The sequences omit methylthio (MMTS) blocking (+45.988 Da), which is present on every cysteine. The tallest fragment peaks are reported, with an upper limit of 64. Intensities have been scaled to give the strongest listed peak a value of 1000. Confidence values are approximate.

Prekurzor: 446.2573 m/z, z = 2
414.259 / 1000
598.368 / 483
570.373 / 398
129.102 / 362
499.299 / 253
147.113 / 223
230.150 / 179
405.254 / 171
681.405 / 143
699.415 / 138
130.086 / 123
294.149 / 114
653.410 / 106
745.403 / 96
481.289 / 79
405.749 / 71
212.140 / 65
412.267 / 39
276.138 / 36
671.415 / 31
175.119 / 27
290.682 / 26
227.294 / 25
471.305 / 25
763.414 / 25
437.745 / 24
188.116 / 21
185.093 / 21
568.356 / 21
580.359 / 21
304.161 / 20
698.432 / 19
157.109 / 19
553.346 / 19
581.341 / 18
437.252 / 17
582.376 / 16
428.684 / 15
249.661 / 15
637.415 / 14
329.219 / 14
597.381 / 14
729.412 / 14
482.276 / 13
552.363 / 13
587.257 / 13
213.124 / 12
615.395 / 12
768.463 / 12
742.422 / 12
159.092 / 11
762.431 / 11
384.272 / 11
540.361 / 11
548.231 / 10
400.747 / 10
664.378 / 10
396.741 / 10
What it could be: {"RLAASVM[+15.9949]K": 0.99}
Modified residues: oxidation on M7
Elemental formula: C37H70N12O11S
Theoretical neutral mass: 890.5008 Da
Precursor mass error: -0.8 ppm
Matched intensity: 78%
Backbone bonds with an ion: 4 of 7
Measured neutral mass: 890.500 Da
Order not shown by the fragments: R1-A4
Matched peaks:
414.259 / 1000 prec-CH4SO++
598.368 / 483 b6
570.373 / 398 a6
129.102 / 362 y1-H2O
499.299 / 253 b5
147.113 / 223 y1
230.150 / 179 y2-CH4SO
405.254 / 171 unassigned
681.405 / 143 b7-CH4SO
699.415 / 138 unassigned
130.086 / 123 y1-NH3
294.149 / 114 y2
653.410 / 106 unassigned
745.403 / 96 b7
481.289 / 79 b5-H2O
405.749 / 71 unassigned
212.140 / 65 unassigned
412.267 / 39 b4
276.138 / 36 y2-H2O
671.415 / 31 unassigned
175.119 / 27 unassigned
290.682 / 26 b6-H2O++
227.294 / 25 unassigned
471.305 / 25 a5
763.414 / 25 unassigned
437.745 / 24 prec-NH3++
188.116 / 21 unassigned
185.093 / 21 unassigned
568.356 / 21 unassigned
580.359 / 21 b6-H2O
304.161 / 20 unassigned
698.432 / 19 unassigned
157.109 / 19 unassigned
553.346 / 19 unassigned
581.341 / 18 b6-NH3
437.252 / 17 prec-H2O++
582.376 / 16 unassigned
428.684 / 15 unassigned
249.661 / 15 unassigned
637.415 / 14 unassigned
329.219 / 14 y3-CH4SO
597.381 / 14 unassigned
729.412 / 14 unassigned
482.276 / 13 b5-NH3
552.363 / 13 unassigned
587.257 / 13 unassigned
213.124 / 12 unassigned
615.395 / 12 unassigned
768.463 / 12 unassigned
742.422 / 12 unassigned
159.092 / 11 unassigned
762.431 / 11 unassigned
384.272 / 11 a4
540.361 / 11 unassigned
548.231 / 10 unassigned
400.747 / 10 unassigned
664.378 / 10 unassigned
396.741 / 10 unassigned

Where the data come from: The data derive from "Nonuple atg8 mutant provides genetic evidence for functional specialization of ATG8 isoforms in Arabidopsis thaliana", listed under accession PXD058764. The sample was sourced from Arabidopsis thaliana. Sample conditions: strain: Col-0; material: seedlings, 7-day-old; extract: streptavidin pull-down of biotinylated proteins, on-bead trypsin digest. Enzyme: trypsin. MS/MS on Orbitrap Exploris 480, fragmentation by HCD.